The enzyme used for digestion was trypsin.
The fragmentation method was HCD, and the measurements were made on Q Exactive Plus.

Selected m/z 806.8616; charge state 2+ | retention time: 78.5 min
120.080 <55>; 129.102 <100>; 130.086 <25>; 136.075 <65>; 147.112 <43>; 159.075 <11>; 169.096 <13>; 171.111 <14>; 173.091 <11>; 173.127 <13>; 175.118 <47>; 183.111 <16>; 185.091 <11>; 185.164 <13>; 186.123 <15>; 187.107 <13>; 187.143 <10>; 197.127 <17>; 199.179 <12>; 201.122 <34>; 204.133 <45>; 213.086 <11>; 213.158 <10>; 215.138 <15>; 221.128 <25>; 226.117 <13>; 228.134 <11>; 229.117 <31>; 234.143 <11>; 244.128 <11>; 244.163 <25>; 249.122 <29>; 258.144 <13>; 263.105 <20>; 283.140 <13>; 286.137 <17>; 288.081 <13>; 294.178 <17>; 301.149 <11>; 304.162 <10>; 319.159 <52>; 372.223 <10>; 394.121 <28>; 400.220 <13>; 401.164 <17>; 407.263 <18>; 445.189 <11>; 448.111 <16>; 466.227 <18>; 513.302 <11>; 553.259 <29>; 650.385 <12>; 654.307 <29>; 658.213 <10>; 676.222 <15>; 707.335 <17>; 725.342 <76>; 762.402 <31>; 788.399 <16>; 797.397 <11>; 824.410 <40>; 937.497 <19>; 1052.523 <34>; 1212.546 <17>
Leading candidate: IDGN[+0.9840]C[+57.0215]DLVATSFDGK (confidence 0.99)
Modifications: deamidation on N4 and carbamidomethylation on C5 | Elemental formula: C67H105N17O27S | Monoisotopic mass: 1611.7087 Da | Backbone bonds with an ion: 13 of 14 | Measured neutral mass: 1611.709 Da | Order taken from the database: I1-D2
Explained peaks: imm F at 120.080, y1-H2O at 129.102, y1-NH3 at 130.086, y1 at 147.112, int VA at 171.111, int AT at 173.091, int LV-CO at 185.164, y2-H2O at 186.123, y2-NH3 at 187.107, a2 at 201.122, y2 at 204.133, int LV at 213.158, b2 at 229.117, a3 at 258.144, b3 at 286.137, int DGN[+0.9840] at 288.081, y3-H2O at 301.149, y3 at 319.159, b4 at 401.164, int DGN[+0.9840]C[+57.0215] at 448.111, y4 at 466.227, y5 at 553.259, y6 at 654.307, b6-H2O at 658.213, b6 at 676.222, y7-H2O at 707.335, y7 at 725.342, y8 at 824.410, y9 at 937.497, y10 at 1052.523, y11 at 1212.546